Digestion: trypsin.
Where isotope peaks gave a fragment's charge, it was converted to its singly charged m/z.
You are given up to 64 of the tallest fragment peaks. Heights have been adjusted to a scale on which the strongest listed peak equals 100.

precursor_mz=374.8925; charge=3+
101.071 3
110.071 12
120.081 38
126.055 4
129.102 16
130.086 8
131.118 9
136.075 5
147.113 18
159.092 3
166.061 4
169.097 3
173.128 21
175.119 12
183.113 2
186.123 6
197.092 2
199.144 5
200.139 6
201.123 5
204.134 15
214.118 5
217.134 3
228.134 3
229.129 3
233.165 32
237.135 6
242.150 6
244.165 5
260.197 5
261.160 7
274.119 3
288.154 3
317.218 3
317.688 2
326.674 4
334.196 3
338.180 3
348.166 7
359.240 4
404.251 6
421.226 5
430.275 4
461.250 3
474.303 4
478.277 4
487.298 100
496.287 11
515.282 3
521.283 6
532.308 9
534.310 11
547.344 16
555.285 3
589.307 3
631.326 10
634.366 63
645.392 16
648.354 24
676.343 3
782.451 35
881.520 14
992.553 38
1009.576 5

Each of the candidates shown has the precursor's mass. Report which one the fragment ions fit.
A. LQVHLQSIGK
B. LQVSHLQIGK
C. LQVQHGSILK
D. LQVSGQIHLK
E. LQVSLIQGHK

Option A. The number of matched b and y ions is 11 for A, 7 for B, 6 for C, 6 for D and 5 for E.

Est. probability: 0.99
Peak assignments:
147.113: y1 +K
204.134: y2 +G
317.218: y3 +I
404.251: y4 +S
532.308: y5 +Q
645.392: y6 +L
782.451: y7 +H
881.520: y8 +V
1009.576: y9 +Q
242.150: b2 +LQ
478.277: b4 +VH
129.102: y1-H2O
130.086: y1-NH3
186.123: y2-H2O
515.282: y5-NH3
992.553: y9-NH3
496.287: y9-H2O^2
461.250: b4-NH3
101.071: Imm-Q
110.071: Imm-H